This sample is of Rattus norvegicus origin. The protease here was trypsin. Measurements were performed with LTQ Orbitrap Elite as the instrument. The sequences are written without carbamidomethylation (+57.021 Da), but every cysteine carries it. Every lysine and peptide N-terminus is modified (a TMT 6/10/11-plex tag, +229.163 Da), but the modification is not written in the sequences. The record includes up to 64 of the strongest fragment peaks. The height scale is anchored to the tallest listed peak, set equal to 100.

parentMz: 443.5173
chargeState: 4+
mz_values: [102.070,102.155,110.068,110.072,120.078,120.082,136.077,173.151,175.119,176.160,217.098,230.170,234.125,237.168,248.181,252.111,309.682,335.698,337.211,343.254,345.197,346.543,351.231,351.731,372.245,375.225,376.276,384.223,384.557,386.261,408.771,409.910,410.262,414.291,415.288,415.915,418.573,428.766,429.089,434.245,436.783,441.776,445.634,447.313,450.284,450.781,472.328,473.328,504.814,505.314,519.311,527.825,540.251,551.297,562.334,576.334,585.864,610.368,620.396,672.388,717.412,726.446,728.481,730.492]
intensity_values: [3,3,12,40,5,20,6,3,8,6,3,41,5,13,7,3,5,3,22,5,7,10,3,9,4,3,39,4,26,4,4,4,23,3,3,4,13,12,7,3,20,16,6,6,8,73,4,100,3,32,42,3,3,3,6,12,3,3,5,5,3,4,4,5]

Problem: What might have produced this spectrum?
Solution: DKPTHNFPK (confidence 0.99)

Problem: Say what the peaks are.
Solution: 376.276 = y_1 +K, 473.328 = y_2 +P, 237.168 = y_2 2+, 620.396 = y_3 +F, 345.197 = b_1 +D, 351.731 = b_2 2+ +K, 450.781 = b_4 2+ +PT, 519.311 = b_5 2+ +H, 346.543 = b_5 3+, 576.334 = b_6 2+ +N, 384.557 = b_6 3+, 717.412 = y_4-NH3, 441.776 = b_4-H2O 2+, 252.111 = internal HN, 110.072 = imm. H, 120.082 = imm. F, 230.170 = cleaved tag

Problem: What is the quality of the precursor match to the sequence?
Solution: From the calculated m/z, 443.5172, an error of +0.2 ppm follows.